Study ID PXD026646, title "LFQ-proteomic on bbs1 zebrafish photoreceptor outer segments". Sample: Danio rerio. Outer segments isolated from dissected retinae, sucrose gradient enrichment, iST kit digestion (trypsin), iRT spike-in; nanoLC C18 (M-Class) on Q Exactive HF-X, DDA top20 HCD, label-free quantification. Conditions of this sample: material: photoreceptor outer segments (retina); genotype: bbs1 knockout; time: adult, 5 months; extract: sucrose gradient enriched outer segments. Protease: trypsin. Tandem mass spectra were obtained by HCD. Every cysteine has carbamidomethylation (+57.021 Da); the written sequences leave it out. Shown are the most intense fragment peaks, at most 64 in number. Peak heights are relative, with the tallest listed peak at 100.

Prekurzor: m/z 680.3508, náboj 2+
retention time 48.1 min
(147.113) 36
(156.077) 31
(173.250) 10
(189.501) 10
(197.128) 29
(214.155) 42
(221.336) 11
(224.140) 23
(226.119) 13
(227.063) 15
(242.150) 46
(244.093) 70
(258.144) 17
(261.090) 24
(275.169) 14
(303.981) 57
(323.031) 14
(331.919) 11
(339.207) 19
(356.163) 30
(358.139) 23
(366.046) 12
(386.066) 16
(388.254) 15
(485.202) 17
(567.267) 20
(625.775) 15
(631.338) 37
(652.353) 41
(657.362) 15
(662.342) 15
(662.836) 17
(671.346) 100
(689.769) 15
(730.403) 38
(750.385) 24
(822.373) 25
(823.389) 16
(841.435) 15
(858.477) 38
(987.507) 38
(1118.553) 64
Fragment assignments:
147.113	y1
275.169	y2
388.254	y3
631.338	y5
730.403	y6
858.477	y7
987.507	y8
1118.553	y9
242.150	b2
258.144	y2-NH3
841.435	y7-NH3
224.140	b2-H2O
356.163	b3-NH3
485.202	b4-NH3
214.155	a2
671.346	precursor-H2O 2+
244.093	DQ internal
261.090	ME internal
First choice: QLMEQVDQIQK
How sure: near certain
Molecular formula: C57H98N16O20S; Monoisotopic mass: 1358.6864 Da; Precursor mass error: +0.5 ppm; Share of listed intensity explained: 58%; Bonds covered: 8 of 10